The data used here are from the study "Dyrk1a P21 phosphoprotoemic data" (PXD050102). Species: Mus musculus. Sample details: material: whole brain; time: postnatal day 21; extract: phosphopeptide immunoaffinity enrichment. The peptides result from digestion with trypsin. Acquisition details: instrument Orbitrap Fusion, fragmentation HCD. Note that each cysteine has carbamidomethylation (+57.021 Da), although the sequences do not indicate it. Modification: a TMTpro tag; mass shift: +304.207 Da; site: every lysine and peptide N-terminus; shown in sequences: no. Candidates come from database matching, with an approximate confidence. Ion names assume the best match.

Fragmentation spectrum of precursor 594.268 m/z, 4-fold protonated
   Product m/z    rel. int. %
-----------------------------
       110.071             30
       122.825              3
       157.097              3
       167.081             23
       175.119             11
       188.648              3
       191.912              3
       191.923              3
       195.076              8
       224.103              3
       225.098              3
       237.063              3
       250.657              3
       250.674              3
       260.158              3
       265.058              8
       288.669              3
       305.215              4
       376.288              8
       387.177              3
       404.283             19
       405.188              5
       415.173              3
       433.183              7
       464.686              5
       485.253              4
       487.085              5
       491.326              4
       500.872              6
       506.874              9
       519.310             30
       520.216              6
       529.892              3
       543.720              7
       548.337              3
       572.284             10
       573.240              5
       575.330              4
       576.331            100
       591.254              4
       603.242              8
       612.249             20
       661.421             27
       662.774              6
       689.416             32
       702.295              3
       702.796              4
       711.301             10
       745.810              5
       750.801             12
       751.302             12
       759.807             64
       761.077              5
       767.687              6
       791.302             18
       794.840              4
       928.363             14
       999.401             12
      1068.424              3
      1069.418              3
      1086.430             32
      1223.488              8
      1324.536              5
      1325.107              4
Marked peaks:
| m/z | ion |
|---|---|
| 175.119 | y1+ +R |
| 928.363 | y14++ |
| 464.686 | y14++++ |
| 404.283 | b1+ +V |
| 519.310 | b2+ +D |
| 576.331 | b3+ +G |
| 376.288 | a1+ |
| 548.337 | a3+ |
| 305.215 | tag ion |
Candidates: {"VDGCILT[Phospho]T[Phospho]LEEEDM[Oxidation]IR": "85%", "other": "15%"}
Mods: phosphorylation on T7, phosphorylation on T8 and oxidation on M14
Share of listed intensity explained: 28%
Bonds covered: 4 of 15
Protein: Probable inactive allantoicase (Allc, Q9JHX6)
Location: 312-327
Precursor neutral mass: 2373.043 Da